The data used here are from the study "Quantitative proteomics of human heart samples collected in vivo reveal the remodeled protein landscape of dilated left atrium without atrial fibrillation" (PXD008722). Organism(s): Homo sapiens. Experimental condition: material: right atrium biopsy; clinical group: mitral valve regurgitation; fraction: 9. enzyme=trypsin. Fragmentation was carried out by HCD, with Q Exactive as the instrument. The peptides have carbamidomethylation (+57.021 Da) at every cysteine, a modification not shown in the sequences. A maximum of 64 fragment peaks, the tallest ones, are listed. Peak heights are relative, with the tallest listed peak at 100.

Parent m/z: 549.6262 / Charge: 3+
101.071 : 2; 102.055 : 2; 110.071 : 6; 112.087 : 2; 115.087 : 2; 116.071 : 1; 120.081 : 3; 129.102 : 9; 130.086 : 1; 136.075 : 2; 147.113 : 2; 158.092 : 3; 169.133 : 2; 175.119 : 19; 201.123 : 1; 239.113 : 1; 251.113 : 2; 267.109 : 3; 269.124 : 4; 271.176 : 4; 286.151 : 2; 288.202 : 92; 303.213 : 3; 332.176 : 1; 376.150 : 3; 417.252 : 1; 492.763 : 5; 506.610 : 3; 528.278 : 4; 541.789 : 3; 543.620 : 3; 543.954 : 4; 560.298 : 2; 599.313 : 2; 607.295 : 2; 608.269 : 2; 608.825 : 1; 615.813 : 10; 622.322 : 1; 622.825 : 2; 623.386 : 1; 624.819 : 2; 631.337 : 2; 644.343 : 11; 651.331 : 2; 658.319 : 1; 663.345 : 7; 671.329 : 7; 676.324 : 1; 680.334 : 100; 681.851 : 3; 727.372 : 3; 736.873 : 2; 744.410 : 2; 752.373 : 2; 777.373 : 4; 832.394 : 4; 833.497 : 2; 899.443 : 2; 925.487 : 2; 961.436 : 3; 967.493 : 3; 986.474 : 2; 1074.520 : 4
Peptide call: ERLEAQTRP(ox)FDIR
Chance of being right: 75%
Matched peaks:
imm. Q 101.071
a1 102.055
imm. R-NH3 112.087
imm. F 120.081
y1-NH3 158.092
y1 175.119
b2-NH3 269.124
y2-NH3 271.176
b2 286.151
y2 288.202
y5++ 332.176
internal-P(ox)FD 376.150
b8++ 492.763
y12+++ 506.610
b4 528.278
p-H2O+++ 543.620
p-NH3+++ 543.954
y9++ 560.298
b5 599.313
y10-H2O++ 615.813
b10++ 622.825
y10++ 624.819
y5 663.345
b11-H2O++ 671.329
b11++ 680.334
b6 727.372
b12++ 736.873
b8-NH3 967.493